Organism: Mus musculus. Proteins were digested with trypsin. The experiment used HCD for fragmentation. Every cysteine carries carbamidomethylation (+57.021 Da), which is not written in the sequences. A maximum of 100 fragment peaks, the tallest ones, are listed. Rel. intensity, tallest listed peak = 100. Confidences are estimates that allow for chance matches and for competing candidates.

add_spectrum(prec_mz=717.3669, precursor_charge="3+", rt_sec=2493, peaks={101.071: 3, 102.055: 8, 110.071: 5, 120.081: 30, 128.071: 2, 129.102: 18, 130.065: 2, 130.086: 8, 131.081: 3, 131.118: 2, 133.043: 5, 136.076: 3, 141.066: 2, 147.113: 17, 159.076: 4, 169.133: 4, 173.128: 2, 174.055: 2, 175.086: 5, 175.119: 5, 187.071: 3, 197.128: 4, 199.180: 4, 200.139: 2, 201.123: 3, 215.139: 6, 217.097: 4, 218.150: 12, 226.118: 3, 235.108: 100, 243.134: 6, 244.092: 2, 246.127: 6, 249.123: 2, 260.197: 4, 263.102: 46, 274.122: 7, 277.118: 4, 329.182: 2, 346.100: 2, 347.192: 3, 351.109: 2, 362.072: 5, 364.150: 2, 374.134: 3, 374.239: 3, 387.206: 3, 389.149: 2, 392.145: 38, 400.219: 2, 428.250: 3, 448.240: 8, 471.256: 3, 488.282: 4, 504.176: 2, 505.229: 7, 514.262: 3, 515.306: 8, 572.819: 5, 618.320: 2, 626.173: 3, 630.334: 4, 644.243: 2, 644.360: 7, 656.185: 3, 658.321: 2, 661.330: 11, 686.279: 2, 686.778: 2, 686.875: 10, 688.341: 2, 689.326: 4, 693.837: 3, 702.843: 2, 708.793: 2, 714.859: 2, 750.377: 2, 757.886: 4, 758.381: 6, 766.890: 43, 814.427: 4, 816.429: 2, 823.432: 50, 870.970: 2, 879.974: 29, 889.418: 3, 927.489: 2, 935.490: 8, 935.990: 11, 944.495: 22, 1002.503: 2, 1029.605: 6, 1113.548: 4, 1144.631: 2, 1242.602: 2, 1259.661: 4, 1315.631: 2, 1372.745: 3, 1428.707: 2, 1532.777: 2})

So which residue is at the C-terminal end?
The residue is lysine (K).

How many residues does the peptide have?
Residues: 18.

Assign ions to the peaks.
{"a(2)+": 235.108, "y(14)++": 823.432, "b(2)+": 263.102, "y(13)++": 766.890, "b(3)+": 392.145, "imm F": 120.081, "y(15)++": 879.974, "y(16)++": 944.495, "y(1)-H2O+": 129.102, "y(1)+": 147.113, "y(2)+": 218.150, "y(16)-NH3++": 935.990, "y(12)++": 686.875, "y(1)-NH3+": 130.086, "y(9)++": 515.306, "y(16)-H2O++": 935.490, "imm E": 102.055, "y(4)+": 448.240, "internal-LC": 274.122, "b(4)+": 505.229, "y(6)+": 644.360, "y(9)+": 1029.605, "internal-EL-CO": 215.139, "internal-LC-CO": 246.127, "internal-EL": 243.134, "y(13)-NH3++": 758.381, "imm C(cam)": 133.043, "y(10)++": 572.819, "internal-PV": 197.128, "internal-PV-CO": 169.133, "y(13)-H2O++": 757.886, "y(11)++": 630.334, "y(11)+": 1259.661, "internal-FE": 277.118, "y(14)-H2O++": 814.427, "y(2)-NH3+": 201.123, "internal-LLC": 387.206, "y(3)+": 347.192, "y(12)+": 1372.745, "b(3)-H2O+": 374.134, "y(3)-H2O+": 329.182, "y(2)-H2O+": 200.139, "y(15)-H2O++": 870.970, "internal-CLDD": 504.176, "a(3)+": 364.150, "y(10)+": 1144.631, "internal-CLD": 389.149, "internal-FE-CO": 249.123, "y(13)+": 1532.777}

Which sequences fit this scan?
DFELLCLDDTRKPVTEAK (very strong, 99%)

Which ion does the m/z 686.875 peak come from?
m/z: 686.875 | Ion: y(12)++ | Description: the last 12 residues (LDDTRKPVTEAK), charge 2+

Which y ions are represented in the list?
y1, y2, y3, y4, y6, y9, y10, y11, y12, y13, y14, y15 and y16.

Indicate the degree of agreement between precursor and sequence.
m/z (calc) = 717.3648; error = +3.0 ppm.

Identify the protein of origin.
Lactotransferrin (Ltf, P08071), residues 586 to 603.